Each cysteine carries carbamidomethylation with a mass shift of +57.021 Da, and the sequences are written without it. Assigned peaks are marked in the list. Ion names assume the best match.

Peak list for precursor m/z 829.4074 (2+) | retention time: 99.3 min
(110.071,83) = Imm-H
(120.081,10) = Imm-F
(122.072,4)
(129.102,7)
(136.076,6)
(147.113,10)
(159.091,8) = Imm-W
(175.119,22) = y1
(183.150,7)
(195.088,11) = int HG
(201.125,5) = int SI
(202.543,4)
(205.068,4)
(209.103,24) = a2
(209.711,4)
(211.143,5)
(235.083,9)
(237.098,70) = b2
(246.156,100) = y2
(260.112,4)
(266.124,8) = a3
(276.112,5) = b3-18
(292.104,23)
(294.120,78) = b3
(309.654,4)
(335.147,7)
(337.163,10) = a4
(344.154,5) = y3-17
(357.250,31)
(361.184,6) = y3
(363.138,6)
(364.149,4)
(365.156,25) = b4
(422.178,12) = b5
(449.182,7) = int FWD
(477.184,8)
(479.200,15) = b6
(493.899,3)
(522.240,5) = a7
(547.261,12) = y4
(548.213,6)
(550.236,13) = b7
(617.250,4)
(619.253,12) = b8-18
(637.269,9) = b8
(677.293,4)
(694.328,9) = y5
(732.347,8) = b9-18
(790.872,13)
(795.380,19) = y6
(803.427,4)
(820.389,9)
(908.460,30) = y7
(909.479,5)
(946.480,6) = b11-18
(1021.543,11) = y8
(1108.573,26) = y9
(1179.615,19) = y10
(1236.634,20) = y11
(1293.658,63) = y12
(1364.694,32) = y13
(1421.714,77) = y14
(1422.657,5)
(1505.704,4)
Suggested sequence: [Acetyl]-GHGAGGASILTFWDAR - high
Theoretical neutral mass: 1656.8009 Da; Intensity explained: 81%; Precursor neutral mass: 1656.800 Da; Order not fixed by the main ion series: G1-H2

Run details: Taxon: Homo sapiens. For digestion, trypsin was used. The experiment used HCD for fragmentation.